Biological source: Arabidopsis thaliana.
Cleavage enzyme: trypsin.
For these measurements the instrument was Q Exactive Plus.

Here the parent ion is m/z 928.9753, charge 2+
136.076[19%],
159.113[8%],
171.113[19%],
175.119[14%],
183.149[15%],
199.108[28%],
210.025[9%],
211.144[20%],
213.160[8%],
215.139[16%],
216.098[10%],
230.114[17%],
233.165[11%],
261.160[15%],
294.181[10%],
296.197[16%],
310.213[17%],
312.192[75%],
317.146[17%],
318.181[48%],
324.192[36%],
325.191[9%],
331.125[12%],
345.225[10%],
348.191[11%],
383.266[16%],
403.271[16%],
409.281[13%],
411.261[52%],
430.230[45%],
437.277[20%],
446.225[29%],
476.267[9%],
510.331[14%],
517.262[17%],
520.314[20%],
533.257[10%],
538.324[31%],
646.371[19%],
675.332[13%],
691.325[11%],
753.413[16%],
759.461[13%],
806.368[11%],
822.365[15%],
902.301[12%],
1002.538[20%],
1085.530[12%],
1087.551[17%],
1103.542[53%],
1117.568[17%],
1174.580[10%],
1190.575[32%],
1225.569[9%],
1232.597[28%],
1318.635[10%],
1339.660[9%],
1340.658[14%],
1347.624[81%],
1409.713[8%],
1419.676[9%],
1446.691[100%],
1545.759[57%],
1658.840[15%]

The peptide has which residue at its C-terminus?
R, arginine.

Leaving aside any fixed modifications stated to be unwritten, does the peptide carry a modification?
No modification to report.

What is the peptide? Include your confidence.
TPIVVDDDNELGLMAVR
Probability correct: 0.99

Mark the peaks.
a2 = 171.113, y1 = 175.119, int(PI-CO) = 183.149, b2 = 199.108, int(PI) = 211.144, int(IV) = 213.160, b3-H2O = 294.181, int(PIV) = 310.213, b3 = 312.192, y3 = 345.225, a4 = 383.266, int(PIVV) = 409.281, b4 = 411.261, y4 = 476.267, b5 = 510.331, y6 = 646.371, y7 = 759.461, y9 = 1002.538, y10 = 1117.568, y11 = 1232.597, y12 = 1347.624, y13 = 1446.691, y14 = 1545.759, y15 = 1658.840